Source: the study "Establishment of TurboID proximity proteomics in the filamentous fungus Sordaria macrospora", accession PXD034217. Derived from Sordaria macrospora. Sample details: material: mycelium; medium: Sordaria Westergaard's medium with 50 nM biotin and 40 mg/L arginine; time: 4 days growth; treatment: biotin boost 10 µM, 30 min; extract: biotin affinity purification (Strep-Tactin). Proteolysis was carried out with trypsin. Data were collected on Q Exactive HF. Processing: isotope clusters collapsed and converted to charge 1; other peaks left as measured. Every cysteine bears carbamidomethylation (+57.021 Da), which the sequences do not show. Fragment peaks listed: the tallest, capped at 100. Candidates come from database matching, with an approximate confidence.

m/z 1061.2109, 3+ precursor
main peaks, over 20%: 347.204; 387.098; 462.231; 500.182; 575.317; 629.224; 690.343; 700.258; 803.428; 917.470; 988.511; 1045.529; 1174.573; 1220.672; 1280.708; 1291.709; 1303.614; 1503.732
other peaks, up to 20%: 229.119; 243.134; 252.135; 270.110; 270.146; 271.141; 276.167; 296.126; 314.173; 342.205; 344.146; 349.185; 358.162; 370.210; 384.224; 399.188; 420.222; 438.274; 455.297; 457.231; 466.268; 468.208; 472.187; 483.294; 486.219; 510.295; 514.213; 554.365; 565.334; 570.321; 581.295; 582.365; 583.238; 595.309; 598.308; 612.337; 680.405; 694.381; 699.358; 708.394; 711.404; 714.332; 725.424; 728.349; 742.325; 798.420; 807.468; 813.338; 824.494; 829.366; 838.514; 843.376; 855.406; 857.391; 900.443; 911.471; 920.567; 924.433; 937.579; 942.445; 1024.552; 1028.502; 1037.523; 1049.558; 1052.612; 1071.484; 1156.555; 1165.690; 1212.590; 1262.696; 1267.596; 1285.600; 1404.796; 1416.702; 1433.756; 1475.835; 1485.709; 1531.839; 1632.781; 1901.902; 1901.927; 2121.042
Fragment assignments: y2 276.167, y3 347.204, y4 462.231, y5 575.317, y6 690.343, y7 803.428, y8 917.470, y9 988.511, y10 1045.529, y11 1174.573, y12 1303.614, y13 1416.702, y14 1503.732, y15 1632.781, y18 1901.902, b4 384.224, b5 483.294, b6 582.365, b7 711.404, b8 824.494, b9 937.579, b10 1052.612, b11 1165.690, b12 1280.708, y8-NH3 900.443, y10-NH3 1028.502, y11-H2O 1156.555, y12-H2O 1285.600, y14-H2O 1485.709, y18-H2O²⁺ 942.445, b5-NH3 466.268, b6-NH3 565.334, b7-NH3 694.381, b8-NH3 807.468, b12-H2O 1262.696, b15-H2O 1531.839, a5 455.297, a6 554.365, VE internal 229.119, EL internal 243.134, PTA-H2O internal 252.135, PTA internal 270.146, VGN internal 271.141, VEL internal 342.205, DLD internal 344.146, VGNV internal 370.210, PTAE internal 399.188, LDLD internal 457.231, PTAES internal 486.219
Candidate: LVGNVVELLDLDPTAESLEEGANIDLDATR
Chance of being right: 0.99
Chemical formula: C136H225N35O52; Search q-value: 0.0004; Taxon: Sordaria macrospora; Neutral mass: 3180.611 Da